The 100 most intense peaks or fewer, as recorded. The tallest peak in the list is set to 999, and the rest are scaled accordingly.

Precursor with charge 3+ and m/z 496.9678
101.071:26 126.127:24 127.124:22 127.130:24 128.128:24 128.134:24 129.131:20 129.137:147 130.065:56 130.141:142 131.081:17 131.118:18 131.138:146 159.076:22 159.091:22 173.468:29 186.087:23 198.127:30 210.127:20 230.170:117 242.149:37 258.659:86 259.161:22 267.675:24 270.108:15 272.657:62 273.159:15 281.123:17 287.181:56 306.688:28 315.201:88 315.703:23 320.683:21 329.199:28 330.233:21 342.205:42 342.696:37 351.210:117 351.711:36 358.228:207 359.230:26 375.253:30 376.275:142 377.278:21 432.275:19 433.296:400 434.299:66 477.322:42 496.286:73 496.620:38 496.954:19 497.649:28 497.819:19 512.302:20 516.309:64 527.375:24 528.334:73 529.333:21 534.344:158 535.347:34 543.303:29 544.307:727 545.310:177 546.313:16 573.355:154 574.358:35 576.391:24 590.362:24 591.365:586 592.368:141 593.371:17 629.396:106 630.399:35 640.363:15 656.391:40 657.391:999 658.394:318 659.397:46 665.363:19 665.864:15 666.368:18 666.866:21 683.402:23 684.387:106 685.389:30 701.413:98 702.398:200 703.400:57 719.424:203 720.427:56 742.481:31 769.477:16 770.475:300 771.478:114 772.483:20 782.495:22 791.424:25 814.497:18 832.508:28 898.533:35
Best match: (+229.16)-QWLIQGTGK(+229.16), very strong
PTMs: a TMT 6/10/11-plex tag on the N-terminus and a TMT 6/10/11-plex tag on K9; Mass error: -3.4 ppm; Bond coverage: 8 of 8; Observed mass: 1487.882 Da
Marked peaks: 101.07 immonium Q; 126.13 reporter; 127.12 reporter; 127.13 reporter; 128.13 reporter; 128.13 reporter; 129.13 reporter; 129.14 reporter; 130.14 reporter; 131.08 int(GT-CO); 131.14 reporter; 159.08 int(GT); 159.09 immonium W; 186.09 int(QG); 230.17 whole tag; 242.15 int(IQ); 267.68 y3^2; 287.18 y4-H2O^2; 330.23 a1; 351.21 y5-H2O^2; 351.71 y5-H2O^2 M+1; 358.23 b1; 359.23 b1 M+1; 376.28 y1; 377.28 y1 M+1; 433.30 y2; 434.30 y2 M+1; 516.31 a2; 534.34 y3; 535.35 y3 M+1; 544.31 b2; 545.31 b2 M+1; 546.31 b2 M+2; 573.36 y4-H2O; 574.36 y4-H2O M+1; 591.37 y4; 592.37 y4 M+1; 593.37 y4 M+2; 629.40 a3; 630.40 a3 M+1; 640.36 b3-NH3; 657.39 b3; 658.39 b3 M+1; 659.40 b3 M+2; 701.41 y5-H2O; 702.40 y5-NH3; 703.40 y5-NH3 M+1; 719.42 y5; 720.43 y5 M+1; 742.48 a4; 770.48 b4; 771.48 b4 M+1; 772.48 b4 M+2; 814.50 y6-H2O; 832.51 y6; 898.53 b5

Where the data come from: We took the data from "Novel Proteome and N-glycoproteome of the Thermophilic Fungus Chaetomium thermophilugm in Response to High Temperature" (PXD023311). The sample was obtained from Thermochaetoides thermophila. Conditions of this sample: strain: CGMCC 3.17990; material: mycelium; medium: CCM medium; time: 3 days growth; temperature: 30, 50 and 55 °C mixed in one TMT set; fraction: 11. Enzymatic digestion was performed using trypsin. Tandem mass spectra were obtained on Q Exactive Plus by means of HCD fragmentation.